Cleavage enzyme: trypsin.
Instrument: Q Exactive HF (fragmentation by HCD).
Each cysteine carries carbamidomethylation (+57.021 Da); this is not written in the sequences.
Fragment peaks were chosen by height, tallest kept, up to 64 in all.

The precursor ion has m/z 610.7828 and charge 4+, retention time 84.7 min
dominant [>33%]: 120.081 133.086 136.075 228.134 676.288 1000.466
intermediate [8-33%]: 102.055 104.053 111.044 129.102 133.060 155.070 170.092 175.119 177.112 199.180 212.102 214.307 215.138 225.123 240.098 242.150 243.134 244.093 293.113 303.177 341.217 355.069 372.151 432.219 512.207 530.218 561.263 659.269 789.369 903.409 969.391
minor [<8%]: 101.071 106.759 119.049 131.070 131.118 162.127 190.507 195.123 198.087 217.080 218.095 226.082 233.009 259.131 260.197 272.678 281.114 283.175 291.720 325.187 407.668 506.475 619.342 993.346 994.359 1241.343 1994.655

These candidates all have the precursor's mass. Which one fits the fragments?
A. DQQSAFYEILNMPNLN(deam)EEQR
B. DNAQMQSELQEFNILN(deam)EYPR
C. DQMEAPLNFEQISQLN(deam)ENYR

A
How many b and y ions match? 12 for A, 1 for B and 2 for C.

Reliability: very high
Annotated peaks:
* 101.071 = imm. Q
* 102.055 = imm. E
* 104.053 = imm. M
* 120.081 = imm. F
* 136.075 = imm. Y
* 175.119 = y1
* 212.102 = internal-PN
* 215.138 = internal-EI-CO
* 225.123 = internal-EI-H2O
* 226.082 = b2-H2O
* 228.134 = internal-LN
* 243.134 = internal-EI
* 244.093 = b2
* 293.113 = internal-YE
* 303.177 = y2
* 325.187 = internal-PNL
* 341.217 = internal-ILN
* 372.151 = b3
* 432.219 = y3
* 512.207 = b5-H2O
* 530.218 = b5
* 561.263 = y4
* 676.288 = y5
* 789.369 = y6
* 903.409 = y7
* 969.391 = b8
* 1000.466 = y8